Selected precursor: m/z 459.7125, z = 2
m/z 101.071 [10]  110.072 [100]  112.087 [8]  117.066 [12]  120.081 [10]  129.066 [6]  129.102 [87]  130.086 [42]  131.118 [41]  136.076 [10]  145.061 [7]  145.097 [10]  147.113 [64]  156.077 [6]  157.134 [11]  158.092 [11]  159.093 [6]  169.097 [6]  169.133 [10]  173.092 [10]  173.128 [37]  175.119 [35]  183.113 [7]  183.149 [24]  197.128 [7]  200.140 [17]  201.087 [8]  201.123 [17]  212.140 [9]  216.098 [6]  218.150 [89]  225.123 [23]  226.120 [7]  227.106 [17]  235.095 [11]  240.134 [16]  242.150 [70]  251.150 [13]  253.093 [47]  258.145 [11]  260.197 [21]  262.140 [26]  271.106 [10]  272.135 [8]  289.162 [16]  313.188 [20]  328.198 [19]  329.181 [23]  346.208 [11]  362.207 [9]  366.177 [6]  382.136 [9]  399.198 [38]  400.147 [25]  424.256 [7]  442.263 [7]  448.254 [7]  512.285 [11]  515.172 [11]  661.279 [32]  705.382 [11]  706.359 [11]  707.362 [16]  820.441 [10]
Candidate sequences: {"GSIC(mmts)LHDK": "99%"}
Modifications: methylthio (MMTS) blocking on C4
Calculated mass: 917.4099 Da
Cleavages seen: 6 of 7
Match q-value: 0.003
Source protein: Acyl-coenzyme A thioesterase MBLAC2 (MBLAC2, Q68D91)
Protein's organism: Homo sapiens
Order taken from the database: G1-S2
Labelled peaks:
* 110.072 = immonium H
* 117.066 = a2
* 129.102 = y1-H2O
* 130.086 = y1-NH3
* 145.061 = b2
* 147.113 = y1
* 240.134 = b3-H2O
* 258.145 = b3
* 262.140 = y2
* 366.177 = internal LHD
* 399.198 = y3
* 400.147 = internal C(mmts)LH
* 512.285 = y4
* 515.172 = internal C(mmts)LHD
* 661.279 = y5

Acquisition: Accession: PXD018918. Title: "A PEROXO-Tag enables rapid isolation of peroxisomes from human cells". The sample was prepared from Homo sapiens. Recorded for this sample: strain: HEK293T; material: whole-cell lysate; extract: none (whole-cell digest); pool: Control-PEROXO and HA-PEROXO cells combined, high pH fractionated. For digestion, trypsin was used. Spectra from Q Exactive HF-X.